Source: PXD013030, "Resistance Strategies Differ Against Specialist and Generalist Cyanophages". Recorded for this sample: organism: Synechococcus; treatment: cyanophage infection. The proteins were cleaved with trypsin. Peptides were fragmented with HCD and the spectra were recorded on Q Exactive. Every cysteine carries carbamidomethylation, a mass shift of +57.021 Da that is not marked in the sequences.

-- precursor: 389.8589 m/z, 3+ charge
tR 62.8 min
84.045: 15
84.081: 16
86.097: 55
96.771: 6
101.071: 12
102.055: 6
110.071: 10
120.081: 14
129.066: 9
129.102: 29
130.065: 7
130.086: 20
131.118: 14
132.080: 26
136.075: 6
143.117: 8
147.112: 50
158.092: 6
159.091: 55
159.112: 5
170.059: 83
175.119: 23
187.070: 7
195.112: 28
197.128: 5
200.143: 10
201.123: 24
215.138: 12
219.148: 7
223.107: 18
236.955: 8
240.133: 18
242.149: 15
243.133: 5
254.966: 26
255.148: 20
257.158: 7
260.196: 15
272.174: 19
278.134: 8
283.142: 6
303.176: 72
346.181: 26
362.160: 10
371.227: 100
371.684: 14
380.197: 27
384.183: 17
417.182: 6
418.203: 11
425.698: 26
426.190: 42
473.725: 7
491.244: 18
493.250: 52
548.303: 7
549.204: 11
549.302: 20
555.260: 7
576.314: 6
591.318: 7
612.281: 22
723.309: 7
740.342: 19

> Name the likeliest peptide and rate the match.
#1 WLQQGHDQR (prob. 99%)

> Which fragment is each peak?
y1 at 175.119; y2 at 303.176; y3 at 418.203; y4 at 555.260; y4²⁺ at 278.134; y5 at 612.281; y6 at 740.342; y8²⁺ at 491.244; y1-NH3 at 158.092; y6-NH3 at 723.309; y6-NH3²⁺ at 362.160; y7-H2O²⁺ at 425.698; y7-NH3²⁺ at 426.190; a2 at 272.174; precursor-NH3³⁺ at 384.183; Q-NH3 immonium at 84.045; L/I immonium at 86.097; Q immonium at 101.071; H immonium at 110.071; W immonium at 159.091

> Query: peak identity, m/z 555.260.
m/z 555.260, ion y4, the last 4 residues (HDQR), charge 1+.

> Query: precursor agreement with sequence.
Calc. m/z 389.8600, error -2.8 ppm.